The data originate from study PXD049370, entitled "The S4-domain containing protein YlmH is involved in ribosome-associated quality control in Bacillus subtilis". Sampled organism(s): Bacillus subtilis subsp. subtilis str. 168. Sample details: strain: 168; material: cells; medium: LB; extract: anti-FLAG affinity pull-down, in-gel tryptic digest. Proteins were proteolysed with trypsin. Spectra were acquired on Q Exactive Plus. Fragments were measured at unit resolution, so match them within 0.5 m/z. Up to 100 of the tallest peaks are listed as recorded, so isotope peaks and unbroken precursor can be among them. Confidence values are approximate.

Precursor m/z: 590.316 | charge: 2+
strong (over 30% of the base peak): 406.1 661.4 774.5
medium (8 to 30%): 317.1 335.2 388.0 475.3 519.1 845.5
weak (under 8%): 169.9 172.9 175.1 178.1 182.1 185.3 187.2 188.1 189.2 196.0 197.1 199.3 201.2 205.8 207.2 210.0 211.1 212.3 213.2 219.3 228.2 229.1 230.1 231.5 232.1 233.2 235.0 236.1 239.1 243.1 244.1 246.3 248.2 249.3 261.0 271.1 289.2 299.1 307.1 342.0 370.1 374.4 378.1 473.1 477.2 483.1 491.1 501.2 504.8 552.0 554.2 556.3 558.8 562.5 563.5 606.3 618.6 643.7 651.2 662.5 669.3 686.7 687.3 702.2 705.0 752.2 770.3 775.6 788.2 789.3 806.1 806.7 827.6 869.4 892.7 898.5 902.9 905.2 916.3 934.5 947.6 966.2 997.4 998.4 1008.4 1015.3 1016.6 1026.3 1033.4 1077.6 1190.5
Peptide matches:
* [Acetyl]-EYAISVTQVK | probable, 85%
* another sequence or form | outside chance, 15%
Molecular formula: C53H86N12O18; Backbone bonds with an ion: 7 of 9; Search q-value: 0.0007; Precursor neutral mass: 1178.617 Da; Order taken from the database: S5-V6, Q8-V9
Peak assignments: 307.1 a2, 317.1 b2-H2O, 335.2 b2, 374.4 y3, 378.1 a3, 388.0 b3-H2O or y7++, 406.1 b3, 475.3 y4, 491.1 a4, 501.2 b4-H2O, 504.8 y9++, 519.1 b4, 556.3 y5-H2O, 661.4 y6, 662.5 y6 isotope, 687.3 b6-H2O, 774.5 y7, 775.6 y7 isotope, 845.5 y8, 1015.3 b9-H2O, 1033.4 b9